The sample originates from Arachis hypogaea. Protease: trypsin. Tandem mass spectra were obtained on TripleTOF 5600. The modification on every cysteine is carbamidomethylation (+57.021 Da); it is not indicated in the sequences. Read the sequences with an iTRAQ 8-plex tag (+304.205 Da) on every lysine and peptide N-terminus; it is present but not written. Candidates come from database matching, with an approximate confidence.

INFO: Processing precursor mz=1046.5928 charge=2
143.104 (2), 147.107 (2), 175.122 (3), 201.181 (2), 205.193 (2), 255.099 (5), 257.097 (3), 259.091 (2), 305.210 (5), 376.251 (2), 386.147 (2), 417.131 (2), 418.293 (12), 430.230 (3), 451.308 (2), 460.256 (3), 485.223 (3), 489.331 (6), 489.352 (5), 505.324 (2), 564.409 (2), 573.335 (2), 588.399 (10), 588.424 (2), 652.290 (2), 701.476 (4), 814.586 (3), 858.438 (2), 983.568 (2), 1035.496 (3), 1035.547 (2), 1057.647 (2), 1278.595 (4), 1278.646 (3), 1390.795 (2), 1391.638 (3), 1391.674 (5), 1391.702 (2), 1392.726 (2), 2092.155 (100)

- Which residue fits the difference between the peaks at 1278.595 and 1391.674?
  The residue mass of leucine or isoleucine (L/I) is 113.084, which matches the gap of 113.079.

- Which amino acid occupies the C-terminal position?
  Arginine [R].

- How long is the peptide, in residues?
  Residues: 16.

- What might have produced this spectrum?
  {"IAVILNEFGEEIGVER": "99%"}

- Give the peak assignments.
  m/z 175.122: y1
m/z 460.256: y4
m/z 573.335: y5
m/z 1035.496: y9
m/z 1278.595: y11
m/z 1391.674: y12
m/z 418.293: b1
m/z 489.331: b2
m/z 588.399: b3
m/z 701.476: b4
m/z 814.586: b5
m/z 1057.647: b7
m/z 1390.795: b10
m/z 2092.155: precursor
m/z 305.210: whole tag

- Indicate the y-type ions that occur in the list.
  y1, y4, y5, y9, y11 and y12.

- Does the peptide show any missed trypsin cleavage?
  None were missed.

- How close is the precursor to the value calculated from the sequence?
  The error is +9.2 ppm relative to the theoretical m/z of 1046.5832.